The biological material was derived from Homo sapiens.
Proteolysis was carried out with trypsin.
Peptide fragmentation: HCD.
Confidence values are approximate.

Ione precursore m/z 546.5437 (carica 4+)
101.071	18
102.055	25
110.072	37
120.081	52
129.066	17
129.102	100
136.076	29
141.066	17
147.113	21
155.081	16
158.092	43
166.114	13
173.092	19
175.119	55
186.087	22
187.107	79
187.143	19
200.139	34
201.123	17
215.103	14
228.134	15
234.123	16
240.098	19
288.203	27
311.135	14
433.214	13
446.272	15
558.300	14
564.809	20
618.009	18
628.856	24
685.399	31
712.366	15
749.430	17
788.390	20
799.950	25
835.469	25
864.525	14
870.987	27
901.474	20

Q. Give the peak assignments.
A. immonium Q (101.071), immonium E (102.055), a2 (158.092), y2²⁺ (166.114), y1 (175.119), b2 (186.087), y9²⁺ (564.809), y10²⁺ (628.856), y11²⁺ (685.399), y12²⁺ (749.430), y13²⁺ (799.950), y14²⁺ (835.469), y15²⁺ (870.987)

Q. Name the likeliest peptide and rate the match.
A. NAEQAATQLKVQLQEAERR
Probability: 99%

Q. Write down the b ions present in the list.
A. b2.

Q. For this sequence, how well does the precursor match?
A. Calculated m/z 546.5436 implies an error of +0.1 ppm.

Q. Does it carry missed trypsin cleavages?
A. Missed cleavages: 2; C-terminal to K10 and R18.

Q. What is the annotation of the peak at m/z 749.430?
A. The signal at m/z 749.430 is annotated y12²⁺: the last 12 residues (QLKVQLQEAERR), charge 2+.